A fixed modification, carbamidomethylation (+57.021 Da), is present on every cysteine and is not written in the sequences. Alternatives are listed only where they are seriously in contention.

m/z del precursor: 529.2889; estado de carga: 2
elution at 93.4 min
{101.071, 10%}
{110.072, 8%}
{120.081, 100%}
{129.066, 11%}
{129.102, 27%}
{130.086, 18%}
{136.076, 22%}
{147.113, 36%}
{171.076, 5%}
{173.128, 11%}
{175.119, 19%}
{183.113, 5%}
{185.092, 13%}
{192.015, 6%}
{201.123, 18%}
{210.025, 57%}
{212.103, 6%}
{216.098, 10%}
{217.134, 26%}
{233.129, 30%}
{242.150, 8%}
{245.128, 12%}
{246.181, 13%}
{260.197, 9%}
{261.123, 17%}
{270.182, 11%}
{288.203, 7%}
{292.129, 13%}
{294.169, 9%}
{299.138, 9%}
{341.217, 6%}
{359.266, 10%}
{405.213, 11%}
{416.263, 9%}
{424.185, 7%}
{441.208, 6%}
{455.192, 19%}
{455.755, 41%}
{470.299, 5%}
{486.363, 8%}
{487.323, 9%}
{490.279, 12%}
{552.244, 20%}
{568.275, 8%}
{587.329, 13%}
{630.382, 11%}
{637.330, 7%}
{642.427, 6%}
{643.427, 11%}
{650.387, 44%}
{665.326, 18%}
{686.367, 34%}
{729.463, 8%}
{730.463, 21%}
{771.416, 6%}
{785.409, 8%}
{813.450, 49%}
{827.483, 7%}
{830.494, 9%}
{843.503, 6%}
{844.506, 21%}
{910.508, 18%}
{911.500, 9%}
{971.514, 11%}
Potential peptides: {"FPYYQLVK": "99%"}
PTMs: none
Calculated mass: 1056.5644 Da
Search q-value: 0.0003
Protein: Hypoxia up-regulated protein 1 (DPMN_127647, A0A9D4GY04)
Precursor neutral mass: 1056.563 Da
Peak assignments: 120.081 [F immonium] | 813.450 [y6] | 650.387 [y5] | 455.755 [y7++] | 147.113 [y1] | 129.102 [y1-H2O] | 217.134 [a2] | 136.076 [Y immonium] | 552.244 [int(PYYQ)] | 455.192 [int(YYQ)] | 130.086 [y1-NH3] | 665.326 [int(PYYQL)] | 910.508 [y7] | 246.181 [y2] | 245.128 [b2] | 405.213 [int(YQL)] | 359.266 [y3] | 101.071 [Q immonium] | 487.323 [y4] | 568.275 [int(YYQL)] | 424.185 [int(PYY)] | 341.217 [int(QLV)] | 470.299 [y4-NH3]
Likely also present: DPNSLLQLR (2+, m/z 528.30): 175.119 [y1] | 288.203 [y2] | 416.263 [y3] | 642.427 [y5] | 729.463 [y6] | 843.503 [y7]

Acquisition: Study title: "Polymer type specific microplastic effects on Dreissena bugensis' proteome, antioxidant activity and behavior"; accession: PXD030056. The biological source of the sample is Dreissena rostriformis bugensis. Digestion of the proteins employed trypsin. Measurements were performed with Q Exactive HF-X as the instrument.